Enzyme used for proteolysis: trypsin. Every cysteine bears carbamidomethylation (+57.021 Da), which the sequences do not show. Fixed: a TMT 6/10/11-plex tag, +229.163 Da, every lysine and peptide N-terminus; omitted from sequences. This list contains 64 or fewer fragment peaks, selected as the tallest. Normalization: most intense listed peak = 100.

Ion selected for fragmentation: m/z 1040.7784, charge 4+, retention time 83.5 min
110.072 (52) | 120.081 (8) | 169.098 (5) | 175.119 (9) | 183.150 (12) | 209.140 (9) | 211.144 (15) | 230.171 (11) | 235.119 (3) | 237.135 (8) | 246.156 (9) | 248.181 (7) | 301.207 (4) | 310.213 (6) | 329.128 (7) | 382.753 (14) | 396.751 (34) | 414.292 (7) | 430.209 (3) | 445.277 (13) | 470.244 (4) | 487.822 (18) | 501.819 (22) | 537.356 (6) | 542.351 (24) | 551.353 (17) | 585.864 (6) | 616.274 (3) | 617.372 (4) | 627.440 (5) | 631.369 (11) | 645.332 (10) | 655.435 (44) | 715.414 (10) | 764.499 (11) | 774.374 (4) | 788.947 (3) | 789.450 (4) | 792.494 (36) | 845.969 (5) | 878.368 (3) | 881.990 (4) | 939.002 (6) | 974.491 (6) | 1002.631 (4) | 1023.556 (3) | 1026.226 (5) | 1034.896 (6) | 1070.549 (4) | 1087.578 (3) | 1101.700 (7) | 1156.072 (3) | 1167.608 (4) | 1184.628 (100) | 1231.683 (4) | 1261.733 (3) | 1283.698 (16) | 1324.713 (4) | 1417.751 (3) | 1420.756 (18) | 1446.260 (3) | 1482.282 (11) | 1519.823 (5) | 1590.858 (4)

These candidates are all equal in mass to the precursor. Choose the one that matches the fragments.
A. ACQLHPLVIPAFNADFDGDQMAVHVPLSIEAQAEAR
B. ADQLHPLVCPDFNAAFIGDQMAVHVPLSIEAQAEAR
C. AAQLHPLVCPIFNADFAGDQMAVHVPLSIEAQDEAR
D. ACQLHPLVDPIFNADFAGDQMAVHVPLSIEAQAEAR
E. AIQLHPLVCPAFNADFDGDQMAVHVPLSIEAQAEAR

Option E. Matched b and y ions: 19 for A, 13 for B, 7 for C, 13 for D and 29 for E.

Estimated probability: 0.99
Matched peaks: 110.072 H immonium; 120.081 F immonium; 169.098 int PA; 175.119 y1; 183.150 int PL-CO; 209.140 int VH-CO; 211.144 int PL; 230.171 intact tag; 235.119 int HP; 237.135 int VH; 246.156 y2; 301.207 b1; 310.213 int PLV; 329.128 int CPA; 396.751 b5++; 414.292 b2; 430.209 int PAFN; 445.277 b6++; 470.244 int PLVC; 501.819 b7++; 542.351 b3; 551.353 b8++; 616.274 int PAFNAD; 627.440 a4; 631.369 b9++; 645.332 y6; 655.435 b4; 715.414 b11++; 764.499 a5; 774.374 y7; 788.947 b12++; 789.450 b12++ M+1; 792.494 b5; 845.969 b13++; 939.002 b15++; 974.491 y9; 1002.631 b7; 1070.549 y10-NH3; 1087.578 y10; 1101.700 b8; 1156.072 b19++; 1167.608 y11-NH3; 1184.628 y11; 1261.733 b9; 1283.698 y12; 1420.756 y13; 1519.823 y14; 1590.858 y15